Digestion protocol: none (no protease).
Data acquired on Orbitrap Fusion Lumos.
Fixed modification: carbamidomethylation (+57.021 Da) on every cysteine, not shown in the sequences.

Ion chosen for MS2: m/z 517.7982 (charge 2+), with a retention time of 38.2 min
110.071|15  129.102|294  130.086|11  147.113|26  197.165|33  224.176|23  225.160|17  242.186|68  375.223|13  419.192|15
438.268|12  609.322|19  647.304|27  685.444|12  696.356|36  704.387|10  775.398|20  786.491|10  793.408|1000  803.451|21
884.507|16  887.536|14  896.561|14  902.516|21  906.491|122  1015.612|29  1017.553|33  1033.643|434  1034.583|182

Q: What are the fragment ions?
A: y1 (147.113), y3 (375.223), y5 (609.322), y6 (696.356), y7 (793.408), y8 (906.491), b2 (242.186), y1-H2O (129.102), y1-NH3 (130.086), y7-H2O (775.398), b2-H2O (224.176), b2-NH3 (225.160), precursor (1034.583), int(PSSF) (419.192), int(PSSFVE) (647.304)

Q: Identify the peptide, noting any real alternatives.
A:
* KLPSSFVEK (prob. 99%)

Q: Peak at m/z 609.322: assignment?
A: The peak at m/z 609.322 comes from y5, that is, the last 5 residues (SFVEK), charge 1+.

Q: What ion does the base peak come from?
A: You are looking at y7 at m/z 793.408, which corresponds to the last 7 residues (PSSFVEK), charge 1+.